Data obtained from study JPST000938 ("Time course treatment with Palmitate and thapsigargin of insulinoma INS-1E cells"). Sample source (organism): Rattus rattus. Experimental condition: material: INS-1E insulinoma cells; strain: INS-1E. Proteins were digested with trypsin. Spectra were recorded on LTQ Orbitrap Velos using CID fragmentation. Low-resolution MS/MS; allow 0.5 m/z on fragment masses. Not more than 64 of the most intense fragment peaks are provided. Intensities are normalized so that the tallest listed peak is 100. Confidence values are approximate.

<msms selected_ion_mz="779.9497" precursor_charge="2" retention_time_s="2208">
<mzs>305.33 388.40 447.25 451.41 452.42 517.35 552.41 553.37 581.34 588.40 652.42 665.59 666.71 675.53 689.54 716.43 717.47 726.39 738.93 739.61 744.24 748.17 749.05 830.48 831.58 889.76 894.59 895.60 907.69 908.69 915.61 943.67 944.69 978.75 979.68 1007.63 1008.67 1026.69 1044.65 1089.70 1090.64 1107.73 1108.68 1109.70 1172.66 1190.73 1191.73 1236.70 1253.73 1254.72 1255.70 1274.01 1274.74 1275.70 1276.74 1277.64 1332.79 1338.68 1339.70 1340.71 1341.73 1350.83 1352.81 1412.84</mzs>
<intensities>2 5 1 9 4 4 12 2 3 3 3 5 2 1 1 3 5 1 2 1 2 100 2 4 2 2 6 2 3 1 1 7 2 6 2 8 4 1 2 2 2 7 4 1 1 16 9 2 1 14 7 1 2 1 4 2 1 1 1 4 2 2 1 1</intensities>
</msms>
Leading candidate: [iTRAQ8plex]-M[Oxidation]EAELITK[iTRAQ8plex] 0.99
Mods: an iTRAQ 8-plex tag on the N-terminus, oxidation on M1 and an iTRAQ 8-plex tag on K8
Elemental formula: C54[13C]14H119N15[15N]2O21S
Monoisotopic mass: 1557.8898 Da
Explained intensity: 25%
Bond coverage: 6 of 7
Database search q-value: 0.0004
Residues the ladder does not order: E4-L5
Peak identities:
451.41 y1+
552.41 y2+
581.34 b2+
652.42 b3+
665.59 y3+
666.71 y3+ isotope
894.59 b5+
895.60 b5+ isotope
907.69 y5+
908.69 y5+ isotope
978.75 y6+
1007.63 b6+
1008.67 b6+ isotope
1107.73 y7+
1108.68 b7+
1109.70 b7+ isotope